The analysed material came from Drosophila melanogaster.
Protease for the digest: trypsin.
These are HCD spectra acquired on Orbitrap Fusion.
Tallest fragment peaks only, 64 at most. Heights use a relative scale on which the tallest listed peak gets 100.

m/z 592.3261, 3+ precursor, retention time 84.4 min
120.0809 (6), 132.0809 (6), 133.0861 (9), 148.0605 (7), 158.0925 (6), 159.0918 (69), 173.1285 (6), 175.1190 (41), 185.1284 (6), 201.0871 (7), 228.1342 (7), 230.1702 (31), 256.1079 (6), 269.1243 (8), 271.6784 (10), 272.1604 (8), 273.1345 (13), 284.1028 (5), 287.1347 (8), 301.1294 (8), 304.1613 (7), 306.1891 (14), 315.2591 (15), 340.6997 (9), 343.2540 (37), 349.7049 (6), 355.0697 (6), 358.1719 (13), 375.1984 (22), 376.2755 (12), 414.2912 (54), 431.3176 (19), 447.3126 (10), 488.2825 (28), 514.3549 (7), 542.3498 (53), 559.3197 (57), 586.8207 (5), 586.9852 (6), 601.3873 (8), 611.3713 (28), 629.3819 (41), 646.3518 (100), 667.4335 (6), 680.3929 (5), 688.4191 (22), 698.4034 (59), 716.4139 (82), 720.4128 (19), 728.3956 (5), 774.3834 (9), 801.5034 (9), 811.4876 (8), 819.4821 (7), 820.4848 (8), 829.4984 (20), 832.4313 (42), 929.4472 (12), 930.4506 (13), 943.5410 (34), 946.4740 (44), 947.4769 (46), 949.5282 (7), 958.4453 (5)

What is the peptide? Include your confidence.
{"(tmt)-IAQSSINWSALAER": 0.99}

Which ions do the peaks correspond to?
y1 175.1190, y2 304.1613, y3 375.1984, y4 488.2825, y5 559.3197, y6 646.3518, y7 832.4313, y8 946.4740, b1 343.2540, b2 414.2912, b3 542.3498, b4 629.3819, b5 716.4139, b6 829.4984, b7 943.5410, y1-17 158.0925, y2-17 287.1347, y3-17 358.1719, y8-17 929.4472, b4-18 611.3713, b5-18 698.4034, b6-18 811.4876, a1 315.2591, a3 514.3549, a4 601.3873, a5 688.4191, a6 801.5034, int. AL 185.1284, int. AE 201.0871, int. IN 228.1342, int. SAL 272.1604, int. NW-28 273.1345, int. NW 301.1294, imm. W 159.0918, cleaved tag 230.1702, y8-17 isotope 930.4506, y8 isotope 947.4769

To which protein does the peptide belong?
ATP synthase subunit d, mitochondrial (ATPsynD, Q24251), residues 6 to 19.

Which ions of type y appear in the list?
y1, y2, y3, y4, y5, y6, y7 and y8.